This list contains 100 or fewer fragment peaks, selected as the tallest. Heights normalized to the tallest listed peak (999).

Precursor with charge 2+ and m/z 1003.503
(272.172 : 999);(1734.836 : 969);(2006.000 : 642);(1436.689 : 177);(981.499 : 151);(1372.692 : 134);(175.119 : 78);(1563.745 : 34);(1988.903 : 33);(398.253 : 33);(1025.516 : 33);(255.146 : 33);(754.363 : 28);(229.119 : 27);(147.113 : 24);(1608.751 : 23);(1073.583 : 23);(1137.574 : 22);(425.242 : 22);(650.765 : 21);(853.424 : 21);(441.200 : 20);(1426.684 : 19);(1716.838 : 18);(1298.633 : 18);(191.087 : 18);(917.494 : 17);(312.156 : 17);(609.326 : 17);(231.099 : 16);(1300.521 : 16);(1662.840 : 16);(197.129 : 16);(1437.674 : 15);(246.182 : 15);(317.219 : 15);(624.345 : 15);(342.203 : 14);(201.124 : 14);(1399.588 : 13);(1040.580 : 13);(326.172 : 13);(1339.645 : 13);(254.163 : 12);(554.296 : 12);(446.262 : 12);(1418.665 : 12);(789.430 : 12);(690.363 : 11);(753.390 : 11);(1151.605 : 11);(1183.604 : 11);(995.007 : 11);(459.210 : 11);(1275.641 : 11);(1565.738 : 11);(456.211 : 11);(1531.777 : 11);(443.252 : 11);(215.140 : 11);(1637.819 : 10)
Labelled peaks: 175.119 y1 +R, 272.172 y2 +P, 1025.516 y9, 1608.751 y14, 398.253 b4, 624.345 b6 +PE, 753.390 b7 +E, 981.499 b9 +LD, 1151.605 b11 +AV, 1734.836 b16, 254.163 y2-H2O, 255.146 y2-NH3, 1716.838 b16-H2O, 2006.000 p, 201.124 LD-CO internal, 229.119 LD internal
Call: AGLRPEELDAVAYSFDPR
P(correct): 0.90
Molecular formula: C89H136N24O29; Monoisotopic mass: 2004.9905 Da; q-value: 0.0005; Stretches of unproven order: A1-R4, P5-E6, L8-D9, A10-V11, A12-D16

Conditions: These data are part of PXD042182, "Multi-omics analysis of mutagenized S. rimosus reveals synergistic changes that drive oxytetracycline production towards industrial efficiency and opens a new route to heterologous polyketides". The sample was sourced from Streptomyces rimosus subsp. rimosus. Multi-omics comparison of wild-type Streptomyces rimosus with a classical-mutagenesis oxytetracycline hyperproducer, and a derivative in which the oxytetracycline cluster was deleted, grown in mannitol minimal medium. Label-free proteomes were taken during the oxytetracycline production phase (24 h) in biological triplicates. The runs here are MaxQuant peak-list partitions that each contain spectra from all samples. Sample conditions: material: cells. Protease: trypsin. Instrument used: Q Exactive HF. Peaks come from MaxQuant's processed lists, in which most multiply charged fragments are given as 1+.